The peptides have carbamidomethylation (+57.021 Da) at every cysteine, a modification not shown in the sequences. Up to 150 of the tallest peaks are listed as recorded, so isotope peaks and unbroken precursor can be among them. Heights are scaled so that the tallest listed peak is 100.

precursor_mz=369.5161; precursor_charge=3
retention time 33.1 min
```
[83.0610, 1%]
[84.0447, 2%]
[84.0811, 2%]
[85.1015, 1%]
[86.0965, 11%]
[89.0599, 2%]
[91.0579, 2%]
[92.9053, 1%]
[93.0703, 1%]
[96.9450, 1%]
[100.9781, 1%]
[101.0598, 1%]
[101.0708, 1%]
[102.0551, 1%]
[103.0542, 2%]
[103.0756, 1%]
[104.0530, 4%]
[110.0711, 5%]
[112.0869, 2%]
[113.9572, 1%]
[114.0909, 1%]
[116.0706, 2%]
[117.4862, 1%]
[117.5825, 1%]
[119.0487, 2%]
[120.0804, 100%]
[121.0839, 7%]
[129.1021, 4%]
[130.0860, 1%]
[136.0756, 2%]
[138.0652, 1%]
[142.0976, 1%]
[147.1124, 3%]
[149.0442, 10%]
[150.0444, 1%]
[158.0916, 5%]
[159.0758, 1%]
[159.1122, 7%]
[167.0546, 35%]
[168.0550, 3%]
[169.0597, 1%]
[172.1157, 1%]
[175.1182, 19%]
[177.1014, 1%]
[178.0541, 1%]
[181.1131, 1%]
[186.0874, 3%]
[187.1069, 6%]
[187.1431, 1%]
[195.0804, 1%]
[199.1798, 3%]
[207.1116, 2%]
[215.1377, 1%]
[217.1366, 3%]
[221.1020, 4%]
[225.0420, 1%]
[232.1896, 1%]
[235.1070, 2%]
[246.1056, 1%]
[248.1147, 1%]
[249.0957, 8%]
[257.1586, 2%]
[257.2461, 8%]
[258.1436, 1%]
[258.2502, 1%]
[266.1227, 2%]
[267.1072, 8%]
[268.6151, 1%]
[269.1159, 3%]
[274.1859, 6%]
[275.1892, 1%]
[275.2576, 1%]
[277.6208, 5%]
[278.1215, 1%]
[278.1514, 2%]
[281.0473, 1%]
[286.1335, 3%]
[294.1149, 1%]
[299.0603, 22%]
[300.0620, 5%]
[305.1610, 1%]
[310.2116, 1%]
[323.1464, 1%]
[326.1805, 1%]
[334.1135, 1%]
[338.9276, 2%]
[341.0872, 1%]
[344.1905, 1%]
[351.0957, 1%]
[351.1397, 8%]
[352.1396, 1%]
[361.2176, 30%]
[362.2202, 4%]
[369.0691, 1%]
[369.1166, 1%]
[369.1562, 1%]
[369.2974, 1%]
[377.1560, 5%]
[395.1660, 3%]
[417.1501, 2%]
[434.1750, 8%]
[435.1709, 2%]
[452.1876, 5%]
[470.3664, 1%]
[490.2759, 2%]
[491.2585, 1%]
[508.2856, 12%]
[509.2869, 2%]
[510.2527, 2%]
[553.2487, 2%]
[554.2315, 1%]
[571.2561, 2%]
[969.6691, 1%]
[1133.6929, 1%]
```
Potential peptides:
1. EHQGFFSVR - very high
Molecular formula: C50H71N15O14 | Calculated monoisotopic mass: 1105.5305 Da | Backbone bonds with an ion: 7 of 8 | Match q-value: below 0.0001 | Protein: Glycine--tRNA ligase beta subunit (glyS, A0A0K2GG37) | Protein positions: 313-321 | Organism: Nitrospira moscoviensis | Precursor neutral mass: 1105.526 Da | Order not shown by the fragments: E1-H2
Assigned peaks: 84.0447 = immonium E-H2O, 101.0708 = immonium Q, 102.0551 = a1+, 110.0711 = immonium H, 112.0869 = immonium R-NH3, 120.0804 = immonium F, 121.0839 = immonium F M+1, 158.0916 = y1-NH3+, 159.1122 = internal-SV-CO, 175.1182 = y1+, 181.1131 = y3++, 186.0874 = internal-QG, 187.1069 = internal-SV, 207.1116 = internal-FS-CO, 235.1070 = internal-FS, 249.0957 = b2-H2O+, 257.1586 = y2-NH3+, 266.1227 = internal-HQ, 267.1072 = b2+, 274.1859 = y2+, 275.1892 = y2+ M+1, 323.1464 = internal-HQG, 344.1905 = y3-NH3+, 361.2176 = y3+, 362.2202 = y3+ M+1, 377.1560 = b3-H2O+, 395.1660 = b3+, 434.1750 = b4-H2O+, 452.1876 = b4+, 490.2759 = y4-H2O+, 491.2585 = y4-NH3+, 508.2856 = y4+, 509.2869 = y4+ M+1

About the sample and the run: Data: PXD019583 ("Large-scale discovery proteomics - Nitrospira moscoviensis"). organism=Nitrospira moscoviensis. Experimental condition: run type: fraction series; strain: M-1; genome: NZ_CP011801.1; material: cells; medium: NOB mineral salts medium with nitrite; setting: membrane bioreactor, steady state; extract: soluble protein fraction, high pH reversed-phase fractionated; fraction: high pH fraction 8. Peptides were generated by digestion with trypsin. Instrument | Q Exactive.